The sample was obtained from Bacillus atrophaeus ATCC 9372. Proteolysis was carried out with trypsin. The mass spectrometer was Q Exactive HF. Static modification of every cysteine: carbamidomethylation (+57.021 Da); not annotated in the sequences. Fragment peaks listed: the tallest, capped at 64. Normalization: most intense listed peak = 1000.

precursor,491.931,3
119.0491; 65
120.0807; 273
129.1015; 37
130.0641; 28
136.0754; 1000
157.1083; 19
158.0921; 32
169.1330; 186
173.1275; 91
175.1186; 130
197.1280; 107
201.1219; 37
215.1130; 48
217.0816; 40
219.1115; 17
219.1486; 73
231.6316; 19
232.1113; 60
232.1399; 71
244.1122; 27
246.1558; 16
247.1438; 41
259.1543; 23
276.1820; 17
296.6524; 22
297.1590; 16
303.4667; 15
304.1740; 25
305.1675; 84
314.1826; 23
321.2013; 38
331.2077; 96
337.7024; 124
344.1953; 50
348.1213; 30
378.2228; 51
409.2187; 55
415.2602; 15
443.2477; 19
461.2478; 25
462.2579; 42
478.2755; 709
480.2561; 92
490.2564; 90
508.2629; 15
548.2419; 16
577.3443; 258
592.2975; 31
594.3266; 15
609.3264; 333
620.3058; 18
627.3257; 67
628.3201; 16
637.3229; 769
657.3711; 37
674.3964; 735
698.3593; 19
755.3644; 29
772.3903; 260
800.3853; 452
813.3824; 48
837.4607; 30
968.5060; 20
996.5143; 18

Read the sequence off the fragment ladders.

Precursor m/z 491.931 at 3+ works out to 1472.771 Da neutral mass.

y series | from C-terminus | start H2O + H+ (19.018):
y1 175.1186: +156.1008 = R
y2 232.1399: +57.0213 = G
y3 331.2077: +99.0678 = V
y4 478.2755: +147.0678 = F
y5 577.3443: +99.0688 = V
y6 674.3964: +97.0521 = P
y7 837.4607: +163.0643 = Y
From the final y ion to the whole peptide (MH+): 636.32 = a gap of unknown composition

Take a proton (1.007) as the start and read the b series from the N-terminus:
b2 304.1740: +303.1667 = possibly F + R
b3 490.2564: +186.0824 = W
b4 637.3229: +147.0665 = F
b5 800.3853: +163.0624 = Y
b7 996.5143: +196.1290 = possibly P + V

These singly charged ions give only part of the sequence: [303.1667 Da]WFYPVFVGR.

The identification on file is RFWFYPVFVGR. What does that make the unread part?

303.1667: RF, 303.170 by calculation
Total: 1472.772 Da calculated, 1472.771 Da from the precursor.

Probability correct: 99%
Matched peaks: 175.1186 = y(1) +R | 232.1399 = y(2) +G | 331.2077 = y(3) +V | 478.2755 = y(4) +F | 577.3443 = y(5) +V | 674.3964 = y(6) +P | 337.7024 = y(6)++ | 837.4607 = y(7) +Y | 304.1740 = b(2) +RF | 490.2564 = b(3) +W | 637.3229 = b(4) +F | 800.3853 = b(5) +Y | 996.5143 = b(7) +PV | 157.1083 = y(1)-H2O | 158.0921 = y(1)-NH3 | 215.1130 = y(2)-NH3 | 314.1826 = y(3)-NH3 | 461.2478 = y(4)-NH3 | 657.3711 = y(6)-NH3 | 276.1820 = a(2) | 462.2579 = a(3) | 609.3264 = a(4) | 772.3903 = a(5) | 968.5060 = a(7) | 169.1330 = internal-PV-CO | 197.1280 = internal-PV | 219.1486 = internal-VF-CO | 247.1438 = internal-VF | 344.1953 = internal-PVF | 120.0807 = Imm-F | 136.0754 = Imm-Y
Apparently also in the isolation window: TVSEMIDAFAYAR (3+), giving 201.1219 = b(2) | 246.1558 = y(2) | 409.2187 = y(3) | 480.2561 = y(4) | 627.3257 = y(5) | 698.3593 = y(6) | 813.3824 = y(7)